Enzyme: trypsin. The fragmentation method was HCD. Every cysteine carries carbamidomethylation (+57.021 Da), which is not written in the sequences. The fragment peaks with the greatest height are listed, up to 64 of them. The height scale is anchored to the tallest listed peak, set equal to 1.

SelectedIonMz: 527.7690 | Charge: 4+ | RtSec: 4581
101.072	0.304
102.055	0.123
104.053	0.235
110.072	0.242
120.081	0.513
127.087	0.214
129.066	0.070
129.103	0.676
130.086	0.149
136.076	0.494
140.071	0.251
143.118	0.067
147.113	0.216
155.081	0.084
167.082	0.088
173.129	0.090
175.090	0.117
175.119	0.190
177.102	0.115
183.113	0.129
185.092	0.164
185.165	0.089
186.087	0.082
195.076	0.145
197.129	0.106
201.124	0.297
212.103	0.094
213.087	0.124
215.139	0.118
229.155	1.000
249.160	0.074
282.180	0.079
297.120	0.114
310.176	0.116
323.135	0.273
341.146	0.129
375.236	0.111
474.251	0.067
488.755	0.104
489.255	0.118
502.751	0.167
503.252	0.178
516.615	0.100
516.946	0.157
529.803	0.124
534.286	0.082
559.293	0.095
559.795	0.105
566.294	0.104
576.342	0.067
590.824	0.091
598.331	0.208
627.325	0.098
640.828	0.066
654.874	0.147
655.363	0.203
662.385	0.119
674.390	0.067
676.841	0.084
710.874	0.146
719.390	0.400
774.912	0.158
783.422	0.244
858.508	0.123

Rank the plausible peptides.
(-17.03)-QTQAMQELHRVELEREK
Conf.: secure, 99%
Not ruled out: none close

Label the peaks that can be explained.
101.072 imm Q
102.055 imm E
104.053 imm M
110.072 imm H
129.103 y1-18
130.086 y1-17
147.113 y1
185.092 a2
195.076 b2-18
213.087 b2
323.135 b3-18
341.146 b3
529.803 y8^2+
566.294 y13^3+
598.331 y9^2+
654.874 y10^2+
674.390 y5
719.390 y11^2+
774.912 y12-17^2+
783.422 y12^2+

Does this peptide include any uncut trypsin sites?
Missed after R10 and R15; count 2.